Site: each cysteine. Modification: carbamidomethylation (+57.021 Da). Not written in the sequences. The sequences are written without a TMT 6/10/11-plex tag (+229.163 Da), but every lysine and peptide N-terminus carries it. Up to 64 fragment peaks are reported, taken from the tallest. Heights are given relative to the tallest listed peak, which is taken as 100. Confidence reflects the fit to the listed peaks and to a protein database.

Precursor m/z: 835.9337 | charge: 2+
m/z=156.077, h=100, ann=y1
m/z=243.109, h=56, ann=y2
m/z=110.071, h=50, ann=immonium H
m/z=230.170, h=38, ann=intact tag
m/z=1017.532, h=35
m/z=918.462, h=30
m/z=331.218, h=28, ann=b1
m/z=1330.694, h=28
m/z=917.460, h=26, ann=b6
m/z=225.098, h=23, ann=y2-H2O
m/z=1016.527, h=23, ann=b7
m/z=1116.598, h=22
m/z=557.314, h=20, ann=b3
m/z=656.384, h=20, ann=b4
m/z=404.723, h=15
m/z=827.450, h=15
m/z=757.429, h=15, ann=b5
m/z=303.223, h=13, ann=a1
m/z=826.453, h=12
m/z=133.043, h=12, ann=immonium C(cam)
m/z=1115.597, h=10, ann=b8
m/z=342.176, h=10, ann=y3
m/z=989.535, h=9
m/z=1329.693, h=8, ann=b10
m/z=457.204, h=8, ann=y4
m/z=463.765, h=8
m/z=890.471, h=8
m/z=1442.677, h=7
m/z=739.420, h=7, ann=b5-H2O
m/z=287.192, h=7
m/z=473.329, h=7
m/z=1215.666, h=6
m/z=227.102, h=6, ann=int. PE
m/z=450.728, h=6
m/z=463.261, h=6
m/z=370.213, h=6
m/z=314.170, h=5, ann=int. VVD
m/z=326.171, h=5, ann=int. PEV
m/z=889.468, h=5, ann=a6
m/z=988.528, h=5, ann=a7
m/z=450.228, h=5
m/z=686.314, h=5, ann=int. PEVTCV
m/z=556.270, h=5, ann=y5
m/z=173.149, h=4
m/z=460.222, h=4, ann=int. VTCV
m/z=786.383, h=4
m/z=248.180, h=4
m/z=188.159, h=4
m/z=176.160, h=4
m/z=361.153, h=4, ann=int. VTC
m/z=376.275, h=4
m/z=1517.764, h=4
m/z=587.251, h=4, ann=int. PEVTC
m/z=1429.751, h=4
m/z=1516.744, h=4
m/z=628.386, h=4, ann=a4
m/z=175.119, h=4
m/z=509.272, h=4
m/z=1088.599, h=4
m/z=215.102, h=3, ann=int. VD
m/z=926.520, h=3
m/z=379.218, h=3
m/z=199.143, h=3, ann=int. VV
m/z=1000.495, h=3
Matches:
1. TPEVTCVVVDVSH (99%)
Calculated monoisotopic mass: 1669.8548 Da | Precursor mass error: -1.2 ppm | Share of listed intensity explained: 64% | Bond coverage: 11 of 12 | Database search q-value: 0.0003

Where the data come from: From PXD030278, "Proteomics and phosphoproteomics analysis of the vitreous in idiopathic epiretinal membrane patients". The specimen is from Homo sapiens. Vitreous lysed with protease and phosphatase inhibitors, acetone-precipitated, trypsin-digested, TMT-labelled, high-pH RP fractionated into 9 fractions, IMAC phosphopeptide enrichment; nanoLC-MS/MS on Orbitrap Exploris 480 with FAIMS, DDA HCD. Sample details: material: vitreous humor. Digestion enzyme: trypsin. Precursors were fragmented using HCD; instrument: Orbitrap Exploris 480.